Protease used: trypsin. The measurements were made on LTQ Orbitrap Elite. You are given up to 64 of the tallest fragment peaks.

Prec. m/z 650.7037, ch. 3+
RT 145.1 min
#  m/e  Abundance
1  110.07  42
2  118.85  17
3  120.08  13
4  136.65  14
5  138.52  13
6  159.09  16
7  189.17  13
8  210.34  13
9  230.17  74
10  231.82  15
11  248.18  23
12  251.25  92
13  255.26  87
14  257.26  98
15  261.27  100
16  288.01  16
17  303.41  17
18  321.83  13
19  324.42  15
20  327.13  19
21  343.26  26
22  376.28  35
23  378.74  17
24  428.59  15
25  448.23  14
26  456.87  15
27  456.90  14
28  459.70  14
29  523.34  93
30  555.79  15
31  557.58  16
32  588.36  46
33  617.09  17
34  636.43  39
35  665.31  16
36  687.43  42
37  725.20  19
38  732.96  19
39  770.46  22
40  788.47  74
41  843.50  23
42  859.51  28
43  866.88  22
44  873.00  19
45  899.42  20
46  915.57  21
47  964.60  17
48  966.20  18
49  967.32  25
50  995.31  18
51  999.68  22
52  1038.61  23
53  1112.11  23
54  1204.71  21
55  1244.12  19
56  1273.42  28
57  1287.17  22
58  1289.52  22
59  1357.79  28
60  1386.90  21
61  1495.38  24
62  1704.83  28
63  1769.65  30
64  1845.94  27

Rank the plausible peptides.
(+229.16)-ISTGVTAPDNELFK(+229.16) (prob. 99%)

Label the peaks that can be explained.
Imm-F	120.08
whole tag	230.17
int PDN	327.13
b1	343.26
y1	376.28
y2	523.34
b4	588.36
y3	636.43
b5	687.43
b6-H2O	770.46
b6	788.47
b7	859.51

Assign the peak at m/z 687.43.
The m/z 687.43 peak is b5, meaning the first 5 residues (ISTGV), charge 1+.

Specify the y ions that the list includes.
y1, y2 and y3.

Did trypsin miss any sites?
No.

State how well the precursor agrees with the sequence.
Expected m/z 650.7031; deviation +0.9 ppm.